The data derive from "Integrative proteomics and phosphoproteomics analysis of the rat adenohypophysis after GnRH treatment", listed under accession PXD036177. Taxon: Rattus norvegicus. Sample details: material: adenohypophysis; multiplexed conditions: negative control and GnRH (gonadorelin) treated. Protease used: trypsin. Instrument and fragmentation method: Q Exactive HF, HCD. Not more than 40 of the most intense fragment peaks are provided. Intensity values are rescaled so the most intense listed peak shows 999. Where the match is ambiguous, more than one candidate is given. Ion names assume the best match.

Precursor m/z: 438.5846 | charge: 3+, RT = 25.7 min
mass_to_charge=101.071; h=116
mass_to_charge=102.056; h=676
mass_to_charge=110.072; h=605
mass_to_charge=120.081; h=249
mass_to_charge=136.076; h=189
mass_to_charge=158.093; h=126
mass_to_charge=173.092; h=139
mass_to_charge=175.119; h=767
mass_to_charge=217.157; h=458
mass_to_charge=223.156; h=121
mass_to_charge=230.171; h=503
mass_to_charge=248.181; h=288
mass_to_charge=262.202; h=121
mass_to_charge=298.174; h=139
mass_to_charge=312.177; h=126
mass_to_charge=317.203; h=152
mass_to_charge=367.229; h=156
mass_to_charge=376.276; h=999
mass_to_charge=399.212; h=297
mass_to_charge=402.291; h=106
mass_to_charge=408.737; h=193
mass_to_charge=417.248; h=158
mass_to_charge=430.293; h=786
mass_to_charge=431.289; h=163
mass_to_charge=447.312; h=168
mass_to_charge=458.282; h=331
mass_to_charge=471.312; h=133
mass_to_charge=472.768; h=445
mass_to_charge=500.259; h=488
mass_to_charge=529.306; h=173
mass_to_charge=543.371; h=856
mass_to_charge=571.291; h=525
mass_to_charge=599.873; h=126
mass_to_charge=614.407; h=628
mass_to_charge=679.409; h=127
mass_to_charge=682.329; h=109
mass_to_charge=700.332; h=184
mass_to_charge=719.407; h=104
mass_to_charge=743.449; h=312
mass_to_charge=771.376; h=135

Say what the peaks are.
175.119 (y(1) +R), 312.177 (y(2) +H), 399.212 (y(3) +S), 500.259 (y(4) +T), 571.291 (y(5) +A), 700.332 (y(6) +E), 771.376 (y(7) +A), 317.203 (b(1) +[+229.1629]-S), 430.293 (b(2) +L), 543.371 (b(3) +L), 614.407 (b(4) +A), 743.449 (b(5) +E), 158.093 (y(1)-NH3), 682.329 (y(6)-H2O), 402.291 (a(2)), 173.092 (internal AT), 102.056 (Imm-E), 110.072 (Imm-H), 230.171 (intact tag)

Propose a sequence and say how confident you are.
[+229.1629]-SLLAEATSHR - almost certain

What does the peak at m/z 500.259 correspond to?
m/z 500.259 corresponds to y(4), i.e. the last 4 residues (TSHR), charge 1+.